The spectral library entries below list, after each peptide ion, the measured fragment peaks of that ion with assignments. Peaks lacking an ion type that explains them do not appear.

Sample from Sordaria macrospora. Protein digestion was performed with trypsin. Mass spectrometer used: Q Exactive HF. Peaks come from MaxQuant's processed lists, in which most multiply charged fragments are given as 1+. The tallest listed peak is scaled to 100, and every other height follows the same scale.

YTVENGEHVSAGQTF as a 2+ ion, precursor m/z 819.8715
[
120.08	30.0% "imm. F"
136.08	67.6% "imm. Y"
166.09	52.1% "y1"
173.13	14.1% "int(TV-CO)"
186.09	14.2% "int(GQ)"
201.12	17.5% "int(TV)"
229.12	12.5% "int(VE)"
237.12	65.7% "a2"
247.11	74.7% "b2-H2O"
249.12	21.2% "y2-H2O"
257.12	8.9% "int(AGQ)"
265.12	69.0% "b2"
267.13	100.0% "y2"
346.18	46.1% "b3-H2O"
358.17	8.1% "int(AGQT)"
377.18	8.8% "y3-H2O"
434.20	8.5% "y4-H2O"
493.23	9.1% "b4"
505.24	8.6% "y5-H2O"
638.29	9.4% "y12^2"
846.42	7.4% "y8"
930.40	29.6% "b8"
1011.45	12.5% "b9-H2O"
1029.47	32.0% "b9"
1032.47	10.3% "y10"
1099.48	7.6% "b10-NH3"
1116.50	21.9% "b10"
1146.52	10.7% "y11"
1169.52	16.5% "b11-H2O"
1187.54	10.5% "b11"
1226.55	7.4% "b12-H2O"
1244.55	25.7% "b12"
1257.55	7.4% "y12-H2O"
1258.54	9.0% "y12-NH3"
1275.56	16.3% "y12"
1372.62	48.1% "b13"
]
Probability: 99%

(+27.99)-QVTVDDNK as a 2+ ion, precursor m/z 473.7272
[
147.11	6.4% "y1"
157.06	12.9% "b1"
173.13	15.2% "int(VT-CO)"
183.11	2.1% "int(VT-H2O)"
201.12	12.2% "int(VT)"
228.13	18.7% "a2"
238.12	8.5% "b2-H2O"
244.13	7.1% "y2-NH3"
256.13	22.6% "b2"
261.16	32.3% "y2"
339.17	17.4% "b3-H2O"
357.18	3.8% "b3"
359.16	3.7% "y3-NH3"
376.18	11.1% "y3"
438.24	3.8% "b4-H2O"
491.21	40.1% "y4"
573.25	1.7% "y5-NH3"
590.28	40.3% "y5"
668.29	3.9% "b6-H2O"
691.33	100.0% "y6"
790.39	4.5% "y7"
]
Probability: 90%